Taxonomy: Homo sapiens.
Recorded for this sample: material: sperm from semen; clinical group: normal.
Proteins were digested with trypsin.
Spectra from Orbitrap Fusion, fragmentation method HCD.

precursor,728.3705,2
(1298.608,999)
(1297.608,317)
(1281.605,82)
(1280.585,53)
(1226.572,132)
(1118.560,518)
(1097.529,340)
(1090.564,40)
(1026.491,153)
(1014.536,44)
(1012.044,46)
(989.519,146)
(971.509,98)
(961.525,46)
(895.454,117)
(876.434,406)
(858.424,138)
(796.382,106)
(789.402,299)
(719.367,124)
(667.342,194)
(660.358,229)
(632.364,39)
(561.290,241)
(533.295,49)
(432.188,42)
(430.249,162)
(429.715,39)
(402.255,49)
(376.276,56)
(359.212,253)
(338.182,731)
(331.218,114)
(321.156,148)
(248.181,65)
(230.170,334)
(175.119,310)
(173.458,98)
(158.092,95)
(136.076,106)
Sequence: [+229.1629]-EAMVESIEYR
Chance of being right: 99%
Also possible: nothing close
Chemical formula: C60[13C]4H103N14[15N]O21S
Bond coverage: 9 of 9
Identified fragments: 136.08 = immonium Y, 158.09 = y1-17, 175.12 = y1, 230.17 = whole tag, 321.16 = y2-17, 331.22 = a1, 338.18 = y2, 359.21 = b1, 402.26 = a2, 430.25 = b2, 533.30 = a3, 561.29 = b3, 632.36 = a4, 660.36 = b4, 667.34 = y5, 719.37 = precursor-18^2+, 789.40 = b5, 796.38 = y6, 858.42 = b6-18, 876.43 = b6, 895.45 = y7, 961.53 = a7, 971.51 = b7-18, 989.52 = b7, 1026.49 = y8, 1090.56 = a8, 1097.53 = y9, 1118.56 = b8